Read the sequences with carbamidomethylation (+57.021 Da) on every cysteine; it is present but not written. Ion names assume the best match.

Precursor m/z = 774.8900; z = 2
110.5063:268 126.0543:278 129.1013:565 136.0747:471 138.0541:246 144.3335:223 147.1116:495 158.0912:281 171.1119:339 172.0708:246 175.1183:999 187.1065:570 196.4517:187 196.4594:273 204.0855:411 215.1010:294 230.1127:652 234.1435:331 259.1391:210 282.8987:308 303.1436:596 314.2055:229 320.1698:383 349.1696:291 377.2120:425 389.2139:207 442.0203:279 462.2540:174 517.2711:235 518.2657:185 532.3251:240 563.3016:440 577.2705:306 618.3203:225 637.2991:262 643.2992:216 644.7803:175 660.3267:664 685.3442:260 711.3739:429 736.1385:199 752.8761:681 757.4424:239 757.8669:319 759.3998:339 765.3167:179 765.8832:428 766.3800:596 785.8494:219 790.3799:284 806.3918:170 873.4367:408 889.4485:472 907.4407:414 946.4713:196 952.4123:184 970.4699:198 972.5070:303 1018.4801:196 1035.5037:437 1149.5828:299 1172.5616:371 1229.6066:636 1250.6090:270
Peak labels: 175.1183 is y1; 377.2120 is y3; 660.3267 is y6; 759.3998 is y7; 873.4367 is y8; 972.5070 is y9; 1229.6066 is y11; 320.1698 is b2; 577.2705 is b4; 790.3799 is b6; 889.4485 is b7; 946.4713 is b8; 1172.5616 is b10; 158.0912 is y1-NH3; 259.1391 is y2-NH3; 643.2992 is y6-NH3; 303.1436 is b2-NH3; 765.8832 is precursor-H2O++; 766.3800 is precursor-NH3++; 136.0747 is imm. Y
Match: YRQEVNVGPETTR, probability 0.99
Mods: none
Formula: C65H105N21O23
Calculated mass: 1547.7692 Da
Error: -2.4 ppm
Backbone bonds with an ion: 8 of 12
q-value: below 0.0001

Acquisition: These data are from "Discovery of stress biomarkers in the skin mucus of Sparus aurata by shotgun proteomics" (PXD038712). Taxon: Sparus aurata. Sample details: material: skin mucus; treatment: hypoxia. The digestion used trypsin. Analysis was carried out on Q Exactive.